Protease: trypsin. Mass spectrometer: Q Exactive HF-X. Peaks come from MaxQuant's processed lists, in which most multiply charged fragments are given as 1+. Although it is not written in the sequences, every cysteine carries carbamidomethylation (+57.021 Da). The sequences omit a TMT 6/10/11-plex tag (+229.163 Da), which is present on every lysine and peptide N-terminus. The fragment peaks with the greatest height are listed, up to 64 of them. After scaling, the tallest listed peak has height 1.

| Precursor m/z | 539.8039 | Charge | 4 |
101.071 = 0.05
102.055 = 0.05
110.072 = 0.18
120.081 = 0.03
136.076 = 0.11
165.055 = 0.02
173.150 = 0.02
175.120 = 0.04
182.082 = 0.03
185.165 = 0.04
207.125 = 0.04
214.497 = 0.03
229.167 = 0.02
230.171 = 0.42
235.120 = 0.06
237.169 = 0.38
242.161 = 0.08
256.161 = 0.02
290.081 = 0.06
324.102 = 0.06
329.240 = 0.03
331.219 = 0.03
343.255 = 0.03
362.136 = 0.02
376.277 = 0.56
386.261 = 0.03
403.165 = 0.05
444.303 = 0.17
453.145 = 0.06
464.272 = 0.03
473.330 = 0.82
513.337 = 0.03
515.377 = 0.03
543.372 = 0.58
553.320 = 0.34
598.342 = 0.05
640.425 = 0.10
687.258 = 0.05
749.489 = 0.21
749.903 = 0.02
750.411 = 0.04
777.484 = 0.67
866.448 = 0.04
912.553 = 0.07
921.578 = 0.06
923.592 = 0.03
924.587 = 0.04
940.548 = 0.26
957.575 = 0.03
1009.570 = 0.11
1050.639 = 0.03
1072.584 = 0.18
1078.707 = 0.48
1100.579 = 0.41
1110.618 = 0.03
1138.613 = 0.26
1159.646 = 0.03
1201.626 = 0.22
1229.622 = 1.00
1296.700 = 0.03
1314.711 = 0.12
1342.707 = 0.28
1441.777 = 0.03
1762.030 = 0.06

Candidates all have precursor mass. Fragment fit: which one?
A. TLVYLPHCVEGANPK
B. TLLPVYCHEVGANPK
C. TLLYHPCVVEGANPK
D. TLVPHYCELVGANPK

Choice D, TLVPHYCELVGANPK. How many b and y ions match? 8 for A, 8 for B, 7 for C and 14 for D.

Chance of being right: 99%
Assignments: 1229.622 = b8, 473.330 = y2, 777.484 = b5, 543.372 = b3, 376.277 = y1, 230.171 = cleaved tag, 1100.579 = b7, 237.169 = y2(2+), 1342.707 = b9, 940.548 = b6, 1201.626 = a8, 749.489 = a5, 110.072 = imm. H, 1072.584 = a7, 444.303 = b2, 1314.711 = a9, 136.076 = imm. Y, 640.425 = b4, 912.553 = a6, 235.120 = int PH, 324.102 = int YC, 453.145 = int YCE, 290.081 = int CE, 102.055 = imm. E, 687.258 = int PHYCE, 403.165 = int CEL, 207.125 = int PH-28, 750.411 = b11(2+) M+1, 331.219 = b1, 515.377 = a3, 1441.777 = b10, 749.903 = b11(2+)